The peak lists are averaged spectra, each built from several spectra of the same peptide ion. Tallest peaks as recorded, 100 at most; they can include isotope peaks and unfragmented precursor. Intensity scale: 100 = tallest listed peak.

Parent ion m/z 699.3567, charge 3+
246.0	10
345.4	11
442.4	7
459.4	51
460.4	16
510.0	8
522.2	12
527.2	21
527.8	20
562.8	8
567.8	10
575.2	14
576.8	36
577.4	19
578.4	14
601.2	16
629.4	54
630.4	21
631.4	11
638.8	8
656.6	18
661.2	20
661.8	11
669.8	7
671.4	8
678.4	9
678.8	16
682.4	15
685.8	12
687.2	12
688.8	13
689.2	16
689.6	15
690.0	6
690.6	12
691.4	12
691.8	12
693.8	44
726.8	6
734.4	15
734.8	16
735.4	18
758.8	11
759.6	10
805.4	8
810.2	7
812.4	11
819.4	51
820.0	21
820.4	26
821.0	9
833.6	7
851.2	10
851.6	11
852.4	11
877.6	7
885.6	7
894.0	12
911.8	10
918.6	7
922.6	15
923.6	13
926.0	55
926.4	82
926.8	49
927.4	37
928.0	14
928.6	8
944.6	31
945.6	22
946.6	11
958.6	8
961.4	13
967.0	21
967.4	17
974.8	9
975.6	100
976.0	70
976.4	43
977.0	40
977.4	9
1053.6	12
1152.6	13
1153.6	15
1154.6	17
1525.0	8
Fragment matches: 246.0 y2 | 345.4 y3 | 459.4 y4 | 629.4 y6 | 944.6 y8 | 967.4 y18 2+ | 851.6 b8 | 922.6 b9 | 1053.6 b10 | 527.2 b10 2+ | 1152.6 b11 | 576.8 b11 2+ | 669.8 b12 2+ | 734.8 b13 2+ | 819.4 b15 2+ | 926.4 b17 2+ | 975.6 b18 2+ | 442.4 y4-NH3 | 833.6 b8-H2O | 567.8 b11-H2O 2+ | 693.8 parent-H2O 3+ | 460.4 y4 M+1 | 630.4 y6 M+1 | 945.6 y8 M+1
Rank 1: YM[Oxidation]SSGPVLAMVWEGLNVVK
Match confidence: 0.80
Could also be: YMSSGPVLAM[Oxidation]VWEGLNVVK (0.15)
Same sequence; the site is what is uncertain.

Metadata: The sample derives from Danio rerio. Ion dissociation was performed by CID. Expect fragment mass errors of up to 0.5 m/z.